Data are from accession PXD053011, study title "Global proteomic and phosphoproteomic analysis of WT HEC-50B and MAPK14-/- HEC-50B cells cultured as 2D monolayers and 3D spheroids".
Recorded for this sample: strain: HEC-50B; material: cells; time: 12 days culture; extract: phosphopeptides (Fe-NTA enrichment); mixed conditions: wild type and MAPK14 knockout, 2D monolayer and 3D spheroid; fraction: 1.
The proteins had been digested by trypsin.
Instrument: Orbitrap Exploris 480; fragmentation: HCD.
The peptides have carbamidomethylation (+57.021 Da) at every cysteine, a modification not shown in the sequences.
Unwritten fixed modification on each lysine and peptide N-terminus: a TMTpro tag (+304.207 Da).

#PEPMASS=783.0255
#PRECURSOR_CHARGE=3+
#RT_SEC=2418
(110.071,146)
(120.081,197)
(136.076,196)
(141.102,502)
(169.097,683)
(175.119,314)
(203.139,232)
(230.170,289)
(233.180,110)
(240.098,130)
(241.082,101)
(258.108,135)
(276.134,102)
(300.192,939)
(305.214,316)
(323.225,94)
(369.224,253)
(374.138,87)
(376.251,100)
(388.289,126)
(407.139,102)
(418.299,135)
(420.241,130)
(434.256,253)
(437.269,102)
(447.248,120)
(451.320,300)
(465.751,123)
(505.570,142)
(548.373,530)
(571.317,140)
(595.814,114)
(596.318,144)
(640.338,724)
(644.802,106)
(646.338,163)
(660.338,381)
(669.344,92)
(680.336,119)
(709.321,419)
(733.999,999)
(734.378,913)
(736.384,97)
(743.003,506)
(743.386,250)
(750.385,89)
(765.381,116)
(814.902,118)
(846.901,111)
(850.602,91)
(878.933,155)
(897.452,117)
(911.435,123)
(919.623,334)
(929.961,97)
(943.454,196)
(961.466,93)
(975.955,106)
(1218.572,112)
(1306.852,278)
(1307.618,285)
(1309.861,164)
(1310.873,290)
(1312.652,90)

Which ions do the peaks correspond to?
203.14 y2 +AL
300.19 y3 +P
434.26 b1 +E
571.32 b2 +H
644.80 b8++
709.32 b9++ +E
640.34 b3-H3PO4
447.25 b5-H3PO4++
595.81 b8-H3PO4++
660.34 b9-H3PO4++
846.90 b12-H3PO4++
374.14 int(EPM[Oxidation])
680.34 int(PRPAEE)
110.07 Imm-H
305.21 intact tag
596.32 b8-H3PO4++ isotope

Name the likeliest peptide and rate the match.
EHS[Phospho]PRPAEEPM[Oxidation]EQEPAL
How sure: secure

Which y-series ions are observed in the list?
y2 and y3.